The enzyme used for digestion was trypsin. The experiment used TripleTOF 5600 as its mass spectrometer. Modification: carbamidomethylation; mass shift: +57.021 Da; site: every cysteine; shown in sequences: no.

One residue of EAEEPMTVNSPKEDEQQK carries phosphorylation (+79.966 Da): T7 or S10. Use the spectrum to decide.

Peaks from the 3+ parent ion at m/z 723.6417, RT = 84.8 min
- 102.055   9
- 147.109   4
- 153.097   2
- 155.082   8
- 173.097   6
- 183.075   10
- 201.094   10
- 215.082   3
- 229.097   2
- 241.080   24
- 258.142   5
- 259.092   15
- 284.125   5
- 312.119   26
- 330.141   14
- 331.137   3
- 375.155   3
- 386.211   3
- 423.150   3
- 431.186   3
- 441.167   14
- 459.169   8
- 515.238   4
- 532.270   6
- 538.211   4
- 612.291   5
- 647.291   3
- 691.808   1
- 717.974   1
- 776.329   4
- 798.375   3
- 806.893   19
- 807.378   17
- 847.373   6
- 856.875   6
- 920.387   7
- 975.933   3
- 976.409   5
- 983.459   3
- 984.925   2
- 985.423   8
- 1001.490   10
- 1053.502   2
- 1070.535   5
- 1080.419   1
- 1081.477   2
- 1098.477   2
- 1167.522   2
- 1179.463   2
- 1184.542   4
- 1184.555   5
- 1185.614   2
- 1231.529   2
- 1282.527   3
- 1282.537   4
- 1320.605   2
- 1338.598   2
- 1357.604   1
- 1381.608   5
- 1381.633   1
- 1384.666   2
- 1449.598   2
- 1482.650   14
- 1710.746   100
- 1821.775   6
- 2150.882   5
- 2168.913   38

The site is S10: EAEEPMTVNS[+79.9663]PKEDEQQK. y10 at 1282.527 and y11 at 1381.608: consistent with S10, not with T7.

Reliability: 99%
Peak annotations: 102.055 (a1), 183.075 (b2-H2O), 241.080 (internal-EE-H2O), 258.142 (y2-NH3), 259.092 (internal-EE), 312.119 (b3-H2O), 386.211 (y3-NH3), 441.167 (b4-H2O), 459.169 (b4), 515.238 (y4-NH3), 532.270 (y4), 538.211 (b5-H2O), 647.291 (y5), 717.974 (prec-NH3+++), 776.329 (y6), 806.893 (y14-H3PO4++), 847.373 (y14-NH3++), 920.387 (y15++), 976.409 (y16-NH3++), 984.925 (y16++), 1001.490 (y8), 1184.555 (y10-H3PO4), 1282.527 (y10), 1381.608 (y11), 1384.666 (y12-H3PO4), 1482.650 (y12), 1710.746 (y14), 1821.775 (y15-H2O)